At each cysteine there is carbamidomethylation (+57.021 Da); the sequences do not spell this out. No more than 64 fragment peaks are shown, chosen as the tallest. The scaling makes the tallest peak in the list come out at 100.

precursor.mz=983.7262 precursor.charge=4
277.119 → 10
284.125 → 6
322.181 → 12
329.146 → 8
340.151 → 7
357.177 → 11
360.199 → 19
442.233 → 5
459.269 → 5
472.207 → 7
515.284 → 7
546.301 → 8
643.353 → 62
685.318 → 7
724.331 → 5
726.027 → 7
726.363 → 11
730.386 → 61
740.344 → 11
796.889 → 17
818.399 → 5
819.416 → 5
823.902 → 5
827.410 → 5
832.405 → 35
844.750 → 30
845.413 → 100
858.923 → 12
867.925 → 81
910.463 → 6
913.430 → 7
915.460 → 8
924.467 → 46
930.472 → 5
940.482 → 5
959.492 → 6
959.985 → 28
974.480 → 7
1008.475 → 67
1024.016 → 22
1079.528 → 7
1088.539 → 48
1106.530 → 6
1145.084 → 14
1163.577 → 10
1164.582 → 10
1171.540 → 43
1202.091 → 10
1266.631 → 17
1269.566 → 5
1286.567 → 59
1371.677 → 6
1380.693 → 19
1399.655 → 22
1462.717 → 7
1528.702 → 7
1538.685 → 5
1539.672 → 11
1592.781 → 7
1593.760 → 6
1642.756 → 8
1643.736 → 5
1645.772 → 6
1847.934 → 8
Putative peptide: ESDLAAHQDRVEQIAAIAQELNELDYYDSPSVNAR selected as M+1
P(correct): 90%
PTMs: none
Elemental formula: C167H260N48O62
Explained intensity: 86%
Backbone bonds with an ion: 21 of 34
From protein: Alpha-actinin-1 (ACTN1, P12814)
Protein positions: 441-475
Order taken from the database: E1-H7, Q8-Q13, N33-R35
Assigned peaks:
277.119 → 10 none
284.125 → 6 none
322.181 → 12 y6²⁺
329.146 → 8 int(AQE)
340.151 → 7 none
357.177 → 11 int(VEQ)
360.199 → 19 y3
442.233 → 5 int(EQIA)
459.269 → 5 y4
472.207 → 7 int(NELD)
515.284 → 7 none
546.301 → 8 y5
643.353 → 62 y6
685.318 → 7 none
724.331 → 5 b7
726.027 → 7 b20³⁺
726.363 → 11 b20³⁺ M+1
730.386 → 61 y7
740.344 → 11 b13²⁺
796.889 → 17 b14²⁺
818.399 → 5 none
819.416 → 5 none
823.902 → 5 b15-NH3²⁺
827.410 → 5 y8-H2O
832.405 → 35 b15²⁺
844.750 → 30 b23³⁺
845.413 → 100 y8
858.923 → 12 b16-H2O²⁺
867.925 → 81 b16²⁺
910.463 → 6 none
913.430 → 7 none
915.460 → 8 b17-H2O²⁺
924.467 → 46 b17²⁺
930.472 → 5 none
940.482 → 5 none
959.492 → 6 none
959.985 → 28 b18²⁺
974.480 → 7 none
1008.475 → 67 y9
1024.016 → 22 b19²⁺
1079.528 → 7 b20-H2O²⁺
1088.539 → 48 b20²⁺
1106.530 → 6 none
1145.084 → 14 b21²⁺
1163.577 → 10 none
1164.582 → 10 none
1171.540 → 43 y10
1202.091 → 10 b22²⁺
1266.631 → 17 b23²⁺
1269.566 → 5 none
1286.567 → 59 y11
1371.677 → 6 b25-H2O²⁺
1380.693 → 19 b25²⁺
1399.655 → 22 y12
1462.717 → 7 none
1528.702 → 7 y13
1538.685 → 5 none
1539.672 → 11 none
1592.781 → 7 b14
1593.760 → 6 none
1642.756 → 8 y14
1643.736 → 5 none
1645.772 → 6 none
1847.934 → 8 b17

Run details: Organism: Homo sapiens. Recorded for this sample: material: lung tissue; clinical group: lung adenocarcinoma tumor; method: nanoLC-MS/MS, Q Exactive Plus, data-dependent, label-free. Precursors were fragmented using HCD.